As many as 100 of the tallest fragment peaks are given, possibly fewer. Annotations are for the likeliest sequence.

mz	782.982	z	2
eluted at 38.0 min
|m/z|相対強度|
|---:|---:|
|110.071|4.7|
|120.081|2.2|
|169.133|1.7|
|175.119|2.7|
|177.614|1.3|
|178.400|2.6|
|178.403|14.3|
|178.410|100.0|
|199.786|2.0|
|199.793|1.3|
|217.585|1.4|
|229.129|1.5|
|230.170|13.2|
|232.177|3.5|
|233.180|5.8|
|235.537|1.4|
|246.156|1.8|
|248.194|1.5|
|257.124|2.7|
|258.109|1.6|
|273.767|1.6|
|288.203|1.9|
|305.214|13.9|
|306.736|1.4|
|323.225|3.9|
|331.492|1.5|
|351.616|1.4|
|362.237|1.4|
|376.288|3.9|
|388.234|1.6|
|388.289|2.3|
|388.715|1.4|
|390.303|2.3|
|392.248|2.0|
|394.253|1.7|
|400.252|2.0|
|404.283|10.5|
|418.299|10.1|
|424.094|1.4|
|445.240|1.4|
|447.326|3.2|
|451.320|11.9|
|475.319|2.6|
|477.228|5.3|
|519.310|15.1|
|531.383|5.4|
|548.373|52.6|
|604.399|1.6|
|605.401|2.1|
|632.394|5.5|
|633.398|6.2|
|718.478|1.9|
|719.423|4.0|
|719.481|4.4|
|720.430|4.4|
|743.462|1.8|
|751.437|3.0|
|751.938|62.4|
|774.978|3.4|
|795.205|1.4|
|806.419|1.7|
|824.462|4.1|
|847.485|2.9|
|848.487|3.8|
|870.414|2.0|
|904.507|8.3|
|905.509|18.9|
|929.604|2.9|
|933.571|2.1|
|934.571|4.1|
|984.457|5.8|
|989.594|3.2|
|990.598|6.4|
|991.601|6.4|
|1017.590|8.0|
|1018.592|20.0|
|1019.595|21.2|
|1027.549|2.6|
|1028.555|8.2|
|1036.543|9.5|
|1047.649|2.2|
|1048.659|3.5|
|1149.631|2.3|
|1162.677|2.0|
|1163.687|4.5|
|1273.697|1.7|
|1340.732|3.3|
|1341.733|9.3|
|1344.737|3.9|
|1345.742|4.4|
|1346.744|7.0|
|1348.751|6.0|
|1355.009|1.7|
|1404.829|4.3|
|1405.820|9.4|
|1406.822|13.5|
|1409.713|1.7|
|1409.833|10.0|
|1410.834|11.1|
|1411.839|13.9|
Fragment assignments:
451.320,y1 +K[+304.2071]
548.373,y2 +P
718.478,y4 +GI
933.571,y6 +SQ
404.283,b1 +[+304.2071]-V
519.310,b2 +D
632.394,b3 +I
719.423,b4 +S
847.485,b5 +Q
904.507,b6 +G
1017.590,b7 +I
376.288,a1
604.399,a3
989.594,a7
305.214,whole tag
Rank 1: [+304.2071]-VDISQGIPK[+304.2071] 99%
Matched intensity: 21%; Bonds covered: 8 of 8; Organism: Homo sapiens

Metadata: Sample source (organism): Homo sapiens. Experimental condition: strain: HCT116; material: cell lysate; extract: soluble fraction after 48-58 °C heat gradient; multiplexed treatments: water control, O-acetyl-ADP-ribose, ADP-ribose, nicotinamide, NAD, AMP (1 mM each). The digestion used trypsin. Instrument: Orbitrap Fusion Lumos, HCD.